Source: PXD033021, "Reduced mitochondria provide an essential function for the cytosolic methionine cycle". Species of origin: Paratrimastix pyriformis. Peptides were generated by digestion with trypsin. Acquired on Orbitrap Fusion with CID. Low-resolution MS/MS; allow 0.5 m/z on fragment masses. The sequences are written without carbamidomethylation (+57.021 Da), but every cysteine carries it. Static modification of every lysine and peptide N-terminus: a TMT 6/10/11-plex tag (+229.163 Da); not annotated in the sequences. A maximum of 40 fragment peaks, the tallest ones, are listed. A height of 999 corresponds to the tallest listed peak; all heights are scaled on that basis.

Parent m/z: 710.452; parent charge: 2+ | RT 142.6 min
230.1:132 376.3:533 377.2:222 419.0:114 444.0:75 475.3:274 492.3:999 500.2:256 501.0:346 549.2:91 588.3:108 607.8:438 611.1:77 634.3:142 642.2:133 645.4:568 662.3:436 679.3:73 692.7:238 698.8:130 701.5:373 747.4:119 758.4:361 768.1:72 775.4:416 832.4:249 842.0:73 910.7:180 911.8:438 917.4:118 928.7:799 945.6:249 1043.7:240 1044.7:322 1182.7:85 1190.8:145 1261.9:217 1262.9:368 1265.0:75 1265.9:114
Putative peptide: FDGLLGLVK
Confidence in the match: confident
Competing matches: nothing close
PTMs: only the fixed ones
Molecular formula: C62[13C]8H116N12[15N]2O16
Theoretical neutral mass: 1418.8903 Da
Organism: Paratrimastix pyriformis
Observed mass: 1418.889 Da
Residues whose order the peaks leave open: none
Fragment annotation: 376.3 y1, 377.2 b1, 475.3 y2, 492.3 b2, 549.2 b3, 588.3 y3, 645.4 y4, 662.3 b4, 701.5 precursor-H2O 2+, 758.4 y5, 775.4 b5, 832.4 b6, 928.7 y7, 945.6 b7, 1043.7 y8, 1044.7 b8